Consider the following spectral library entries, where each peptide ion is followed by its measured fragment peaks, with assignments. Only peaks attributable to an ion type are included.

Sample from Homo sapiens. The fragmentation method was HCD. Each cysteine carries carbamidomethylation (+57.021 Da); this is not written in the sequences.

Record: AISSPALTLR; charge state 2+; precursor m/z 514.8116
157.134; 767 a2 | 175.120; 41 y1 | 185.130; 457 b2 | 201.125; 23 internal-IS | 254.151; 45 b3-H2O
272.162; 72 b3 | 335.717; 260 y6(2+) | 341.184; 150 b4-H2O | 389.253; 22 y3 | 413.743; 46 y8-H2O(2+)
505.804; 65 parent-H2O(2+) | 670.428; 480 y6 | 757.458; 172 y7 | 844.493; 1000 y8
Certainty: 0.99

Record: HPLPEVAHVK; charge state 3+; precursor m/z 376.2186
110.071; 951 Imm-H | 129.102; 235 y1-H2O | 130.086; 141 y1-NH3 | 147.113; 209 y1 | 183.149; 357 internal-PL-CO
199.108; 86 internal-PE-CO | 209.103; 393 internal-AH | 209.140; 245 internal-HV-CO | 211.144; 116 internal-PL | 227.103; 171 internal-PE
235.119; 570 b2 | 237.135; 285 internal-HV | 246.181; 188 y2 | 308.172; 546 internal-VAH | 330.193; 707 b3-H2O
348.203; 1000 b3 | 383.240; 264 y3 | 390.225; 121 y7(2+) | 407.240; 98 internal-VAHV | 445.256; 100 b4
454.277; 421 y4 | 534.267; 123 internal-PEVAH | 553.346; 209 y5 | 556.288; 181 b5-H2O | 574.299; 249 b5
664.378; 89 y6-H2O | 682.389; 102 y6 | 779.441; 183 y7
Certainty: 0.99

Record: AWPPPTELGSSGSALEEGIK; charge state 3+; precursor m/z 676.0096
147.113; 690 y1 | 159.091; 410 Imm-W | 230.128; 578 a2 | 258.125; 811 b2 | 317.217; 380 y3
446.258; 461 y4 | 575.309; 767 y5 | 635.340; 204 internal-PPPTEL | 688.386; 1000 y6 | 759.420; 590 y7
761.375; 421 b7-H2O | 779.385; 190 b7 | 836.417; 458 y17(2+) | 846.448; 455 y8 | 884.946; 345 y18(2+)
885.459; 188 y9-H2O | 903.485; 729 y9 | 990.502; 441 y10 | 1134.546; 493 y12
Certainty: 0.99